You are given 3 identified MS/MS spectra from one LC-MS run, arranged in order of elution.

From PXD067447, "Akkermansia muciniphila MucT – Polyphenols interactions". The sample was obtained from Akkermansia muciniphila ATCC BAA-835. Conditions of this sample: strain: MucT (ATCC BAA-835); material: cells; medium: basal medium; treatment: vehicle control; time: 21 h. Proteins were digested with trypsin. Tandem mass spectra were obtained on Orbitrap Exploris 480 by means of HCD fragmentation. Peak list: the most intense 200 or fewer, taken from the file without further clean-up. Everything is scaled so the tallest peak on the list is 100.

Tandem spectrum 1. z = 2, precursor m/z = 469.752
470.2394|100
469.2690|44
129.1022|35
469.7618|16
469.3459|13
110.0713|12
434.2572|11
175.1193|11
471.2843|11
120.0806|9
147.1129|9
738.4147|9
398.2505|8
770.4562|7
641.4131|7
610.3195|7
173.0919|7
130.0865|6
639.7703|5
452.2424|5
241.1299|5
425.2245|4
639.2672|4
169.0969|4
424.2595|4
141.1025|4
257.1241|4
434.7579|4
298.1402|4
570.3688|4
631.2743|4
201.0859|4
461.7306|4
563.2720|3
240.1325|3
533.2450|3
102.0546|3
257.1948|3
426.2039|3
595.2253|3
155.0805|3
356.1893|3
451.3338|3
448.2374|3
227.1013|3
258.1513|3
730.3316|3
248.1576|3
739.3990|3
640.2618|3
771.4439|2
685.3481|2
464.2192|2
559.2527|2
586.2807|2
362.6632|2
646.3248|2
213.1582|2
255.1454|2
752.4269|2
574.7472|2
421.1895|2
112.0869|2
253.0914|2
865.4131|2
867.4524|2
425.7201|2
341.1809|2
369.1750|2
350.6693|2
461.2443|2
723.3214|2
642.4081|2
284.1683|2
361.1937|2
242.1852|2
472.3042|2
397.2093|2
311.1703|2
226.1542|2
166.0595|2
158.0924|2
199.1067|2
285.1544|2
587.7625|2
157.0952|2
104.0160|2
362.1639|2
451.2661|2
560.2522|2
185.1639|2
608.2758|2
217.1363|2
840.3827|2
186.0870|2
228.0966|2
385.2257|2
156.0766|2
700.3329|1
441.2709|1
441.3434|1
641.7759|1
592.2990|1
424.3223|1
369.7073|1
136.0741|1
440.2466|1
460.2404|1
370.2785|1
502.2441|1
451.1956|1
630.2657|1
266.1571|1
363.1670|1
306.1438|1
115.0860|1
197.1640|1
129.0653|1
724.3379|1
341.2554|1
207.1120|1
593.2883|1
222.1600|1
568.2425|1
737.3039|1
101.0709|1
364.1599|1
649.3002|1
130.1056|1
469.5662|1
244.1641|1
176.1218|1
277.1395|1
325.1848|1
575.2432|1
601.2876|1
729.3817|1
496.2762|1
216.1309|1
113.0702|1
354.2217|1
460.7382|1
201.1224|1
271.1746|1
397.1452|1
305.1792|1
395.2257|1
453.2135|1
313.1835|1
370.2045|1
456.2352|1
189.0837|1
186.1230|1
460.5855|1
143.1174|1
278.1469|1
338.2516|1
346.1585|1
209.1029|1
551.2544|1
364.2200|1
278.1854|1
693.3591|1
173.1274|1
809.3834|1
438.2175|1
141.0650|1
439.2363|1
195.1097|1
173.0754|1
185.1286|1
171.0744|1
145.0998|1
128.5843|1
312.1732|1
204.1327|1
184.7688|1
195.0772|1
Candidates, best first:
- AEKNTFTK | almost certain, 99%
Mods: none; Calculated mass: 937.4869 Da; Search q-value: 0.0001; Organism: Akkermansia muciniphila
Fragment matches: 129.1022: y1-H2O, 120.0806: F immonium, 147.1129: y1, 738.4147: y6, 610.3195: y5, 173.0919: a2, 130.0865: y1-NH3, 425.2245: y7-H2O(2+), 201.0859: b2, 240.1325: y4-NH3(2+), 102.0546: E immonium, 426.2039: b4-NH3, 248.1576: y2, 867.4524: y7, 425.7201: y7-NH3(2+), 461.2443: precursor-NH3(2+), 361.1937: y6-NH3(2+), 311.1703: b3-H2O, 592.2990: y5-H2O, 369.7073: y6(2+), 363.1670: internal NTF, 593.2883: y5-NH3, 130.1056: y1-H2O iso1, 496.2762: y4, 395.2257: y3, 312.1732: b3-H2O iso1

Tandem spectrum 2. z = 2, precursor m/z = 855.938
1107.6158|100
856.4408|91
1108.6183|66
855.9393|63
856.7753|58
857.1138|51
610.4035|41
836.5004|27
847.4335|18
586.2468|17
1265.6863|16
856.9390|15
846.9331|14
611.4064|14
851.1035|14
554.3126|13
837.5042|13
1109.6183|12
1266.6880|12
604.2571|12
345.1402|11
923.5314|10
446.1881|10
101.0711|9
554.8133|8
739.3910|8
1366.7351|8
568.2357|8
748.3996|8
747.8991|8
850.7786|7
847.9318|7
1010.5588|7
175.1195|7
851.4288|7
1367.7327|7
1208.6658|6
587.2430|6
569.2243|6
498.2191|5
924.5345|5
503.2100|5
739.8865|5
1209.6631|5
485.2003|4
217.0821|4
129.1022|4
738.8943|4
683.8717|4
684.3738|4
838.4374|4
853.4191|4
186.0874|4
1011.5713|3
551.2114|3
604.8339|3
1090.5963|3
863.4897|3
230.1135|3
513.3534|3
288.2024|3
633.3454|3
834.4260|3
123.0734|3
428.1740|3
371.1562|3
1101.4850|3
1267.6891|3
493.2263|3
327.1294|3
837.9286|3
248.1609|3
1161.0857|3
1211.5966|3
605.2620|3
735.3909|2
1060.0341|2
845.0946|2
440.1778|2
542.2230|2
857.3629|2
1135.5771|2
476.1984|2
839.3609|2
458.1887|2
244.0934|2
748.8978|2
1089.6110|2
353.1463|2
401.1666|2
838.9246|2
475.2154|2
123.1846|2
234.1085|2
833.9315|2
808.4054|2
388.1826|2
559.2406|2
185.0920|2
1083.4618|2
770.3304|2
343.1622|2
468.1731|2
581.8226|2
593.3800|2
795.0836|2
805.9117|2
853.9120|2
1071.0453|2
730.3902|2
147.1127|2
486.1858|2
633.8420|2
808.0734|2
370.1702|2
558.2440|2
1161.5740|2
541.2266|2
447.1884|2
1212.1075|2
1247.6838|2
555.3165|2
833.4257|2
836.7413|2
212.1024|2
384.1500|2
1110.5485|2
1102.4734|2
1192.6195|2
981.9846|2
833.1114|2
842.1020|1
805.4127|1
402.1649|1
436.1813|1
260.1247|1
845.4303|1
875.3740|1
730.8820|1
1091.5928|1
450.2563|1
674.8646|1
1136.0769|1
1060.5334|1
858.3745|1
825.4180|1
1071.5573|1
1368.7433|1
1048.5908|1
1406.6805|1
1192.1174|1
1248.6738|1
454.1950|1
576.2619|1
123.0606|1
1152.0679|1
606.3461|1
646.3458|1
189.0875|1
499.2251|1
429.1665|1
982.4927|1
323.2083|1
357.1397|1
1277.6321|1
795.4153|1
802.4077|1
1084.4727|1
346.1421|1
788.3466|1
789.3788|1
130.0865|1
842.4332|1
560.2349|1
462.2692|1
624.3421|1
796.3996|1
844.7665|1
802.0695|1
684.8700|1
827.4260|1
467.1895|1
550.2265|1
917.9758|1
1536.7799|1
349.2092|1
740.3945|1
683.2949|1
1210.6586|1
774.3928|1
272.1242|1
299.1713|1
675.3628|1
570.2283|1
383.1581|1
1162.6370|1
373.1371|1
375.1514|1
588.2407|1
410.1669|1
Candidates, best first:
- TDQTGTPSSPEPPKLR | almost certain, 99%
Mods: none; Calculated mass: 1709.8584 Da; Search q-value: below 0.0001; Organism: Akkermansia muciniphila
Fragment matches: 1107.6158: y10, 856.4408: precursor(2+) iso1, 1108.6183: y10 iso1, 855.9393: precursor(2+), 610.4035: y5, 836.5004: y7, 847.4335: precursor-H2O(2+) iso1, 586.2468: b6-H2O, 1265.6863: y12, 856.9390: precursor(2+) iso2, 846.9331: precursor-H2O(2+), 611.4064: y5 iso1, 554.3126: y10(2+), 837.5042: y7 iso1, 1109.6183: y10 iso2, 1266.6880: y12 iso1, 604.2571: b6, 345.1402: b3, 923.5314: y8, 446.1881: b4, 101.0711: Q immonium, 554.8133: y10(2+) iso1, 739.3910: y14-NH3(2+), 1366.7351: y13, 748.3996: y14(2+) iso1, 747.8991: y14(2+), 847.9318: precursor-H2O(2+) iso2, 1010.5588: y9, 175.1195: y1, 1367.7327: y13 iso1, 1208.6658: y11, 498.2191: internal PSSPE, 924.5345: y8 iso1, 503.2100: b5, 739.8865: y14-NH3(2+) iso1, 1209.6631: y11 iso1, 485.2003: b5-H2O, 217.0821: b2, 738.8943: y14-H2O(2+), 683.8717: y13(2+), 684.3738: y13(2+) iso1, 604.8339: y11(2+), 1090.5963: y10-NH3, 230.1135: internal QT, 513.3534: y4, 288.2024: y2, 633.3454: y12(2+), 428.1740: b4-H2O, 1267.6891: y12 iso2, 327.1294: b3-H2O, 605.2620: b6 iso1, 244.0934: internal DQ, 748.8978: y14(2+) iso2, 1089.6110: y10-H2O, 401.1666: internal SSPE, 475.2154: a5, 388.1826: internal QTGT, 185.0920: internal PS, 1083.4618: b11-H2O, 770.3304: b8-H2O, 343.1622: internal GTPS, 593.3800: y5-NH3, 805.9117: y15(2+) iso1, 486.1858: b5-NH3, 633.8420: y12(2+) iso1, 447.1884: b4 iso1, 1247.6838: y12-H2O, 555.3165: y10(2+) iso2, 212.1024: internal QT-H2O, 805.4127: y15(2+), 402.1649: internal DQTG, 260.1247: internal TGT, 875.3740: b9, 1091.5928: y10-NH3 iso1, 674.8646: y13-H2O(2+), 1368.7433: y13 iso2, 576.2619: a6, 189.0875: a2, 499.2251: internal PSSPE iso1, 429.1665: b4-NH3, 323.2083: internal PPK, 1084.4727: b11-H2O iso1, 346.1421: b3 iso1, 788.3466: b8, 462.2692: y8(2+), 624.3421: y12-H2O(2+), 684.8700: y13(2+) iso2, 740.3945: y14-NH3(2+) iso2, 683.2949: b7-H2O, 1210.6586: y11 iso2, 272.1242: internal PSS, 675.3628: y13-H2O(2+) iso1

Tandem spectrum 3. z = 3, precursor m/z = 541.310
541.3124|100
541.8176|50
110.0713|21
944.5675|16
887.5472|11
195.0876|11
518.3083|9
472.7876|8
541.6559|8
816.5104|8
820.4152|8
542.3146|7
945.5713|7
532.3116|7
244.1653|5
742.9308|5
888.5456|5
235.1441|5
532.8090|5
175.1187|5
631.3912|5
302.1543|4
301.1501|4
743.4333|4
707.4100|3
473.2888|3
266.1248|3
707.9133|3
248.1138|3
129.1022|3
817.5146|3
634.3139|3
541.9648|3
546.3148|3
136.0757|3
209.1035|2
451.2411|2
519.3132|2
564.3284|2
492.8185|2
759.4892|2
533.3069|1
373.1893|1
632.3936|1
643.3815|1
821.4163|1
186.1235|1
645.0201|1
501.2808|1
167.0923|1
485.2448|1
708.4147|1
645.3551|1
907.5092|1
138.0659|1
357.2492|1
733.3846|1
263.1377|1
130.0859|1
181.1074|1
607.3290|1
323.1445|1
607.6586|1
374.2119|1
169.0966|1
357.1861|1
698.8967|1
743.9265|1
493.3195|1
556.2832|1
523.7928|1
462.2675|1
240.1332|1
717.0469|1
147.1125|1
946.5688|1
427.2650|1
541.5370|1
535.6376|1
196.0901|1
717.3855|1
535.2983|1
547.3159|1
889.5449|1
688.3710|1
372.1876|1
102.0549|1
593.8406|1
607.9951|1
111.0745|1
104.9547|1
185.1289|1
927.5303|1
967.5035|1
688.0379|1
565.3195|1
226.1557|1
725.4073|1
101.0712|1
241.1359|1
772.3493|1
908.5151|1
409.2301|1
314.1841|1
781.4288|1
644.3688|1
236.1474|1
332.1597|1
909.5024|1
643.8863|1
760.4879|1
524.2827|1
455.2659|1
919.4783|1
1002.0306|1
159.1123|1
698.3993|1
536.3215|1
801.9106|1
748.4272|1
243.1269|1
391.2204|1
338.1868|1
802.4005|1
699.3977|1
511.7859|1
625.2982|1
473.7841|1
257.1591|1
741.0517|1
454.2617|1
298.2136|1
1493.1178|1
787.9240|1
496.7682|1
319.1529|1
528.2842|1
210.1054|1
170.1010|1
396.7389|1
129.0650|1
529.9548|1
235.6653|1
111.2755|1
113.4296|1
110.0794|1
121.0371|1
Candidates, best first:
- HAQVSDLVIERAKR | highly likely, 90%
Mods: none; Calculated mass: 1620.9060 Da; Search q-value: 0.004; Organism: Akkermansia muciniphila
Fragment matches: 541.3124: precursor(3+), 110.0713: H immonium, 742.9308: y13(2+), 175.1187: y1, 743.4333: y13(2+) iso1, 707.4100: y12(2+), 707.9133: y12(2+) iso1, 209.1035: b2, 492.8185: y8(2+), 643.3815: y11(2+), 708.4147: y12(2+) iso2, 181.1074: a2, 357.1861: internal ERA, 698.8967: y12-NH3(2+), 493.3195: y8(2+) iso1, 535.6376: precursor-NH3(3+), 102.0549: E immonium, 111.0745: H immonium iso1, 101.0712: Q immonium, 643.8863: y11(2+) iso1, 698.3993: y12-H2O(2+), 699.3977: y12-NH3(2+) iso1, 319.1529: b3-H2O, 210.1054: b2 iso1
Apparently also in the isolation window: HGAGKIPFVR, 2+, precursor 541.32. Ions: 195.0876: b2, 266.1248: b3, 323.1445: b4, 451.2411: b5, 518.3083: y4, 564.3284: b6, 631.3912: y5, 759.4892: y6, 816.5104: y7, 887.5472: y8, 907.5092: b9, 944.5675: y9